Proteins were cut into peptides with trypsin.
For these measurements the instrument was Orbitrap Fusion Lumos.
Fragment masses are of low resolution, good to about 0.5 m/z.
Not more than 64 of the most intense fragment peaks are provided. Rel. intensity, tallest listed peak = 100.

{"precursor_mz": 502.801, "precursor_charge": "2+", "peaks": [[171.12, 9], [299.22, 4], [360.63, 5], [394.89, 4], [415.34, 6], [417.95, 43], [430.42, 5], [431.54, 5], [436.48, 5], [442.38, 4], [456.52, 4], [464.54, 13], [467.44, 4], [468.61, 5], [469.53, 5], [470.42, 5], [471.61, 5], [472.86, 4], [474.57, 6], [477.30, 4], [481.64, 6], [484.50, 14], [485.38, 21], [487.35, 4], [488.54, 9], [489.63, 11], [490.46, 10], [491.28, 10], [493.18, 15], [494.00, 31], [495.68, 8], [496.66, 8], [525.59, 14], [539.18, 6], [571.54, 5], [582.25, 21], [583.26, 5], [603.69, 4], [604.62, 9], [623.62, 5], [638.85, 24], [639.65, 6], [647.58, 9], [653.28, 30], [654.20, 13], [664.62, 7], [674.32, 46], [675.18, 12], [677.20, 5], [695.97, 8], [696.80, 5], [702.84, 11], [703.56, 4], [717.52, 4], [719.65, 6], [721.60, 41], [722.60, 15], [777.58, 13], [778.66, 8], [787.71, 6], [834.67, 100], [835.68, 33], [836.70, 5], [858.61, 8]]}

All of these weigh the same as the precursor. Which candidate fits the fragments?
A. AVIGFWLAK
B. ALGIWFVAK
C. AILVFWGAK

Answer: A, AVIGFWLAK. Counting the matched b and y ions gives 10 for A, 4 for B and 3 for C.

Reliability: 99%
Peak labels: 171.12 -> b2, 417.95 -> y7(2+), 488.54 -> b5, 494.00 -> p-H2O(2+), 674.32 -> b6, 675.18 -> b6 iso1, 721.60 -> y6, 722.60 -> y6 iso1, 787.71 -> b7, 834.67 -> y7, 835.68 -> y7 iso1, 858.61 -> b8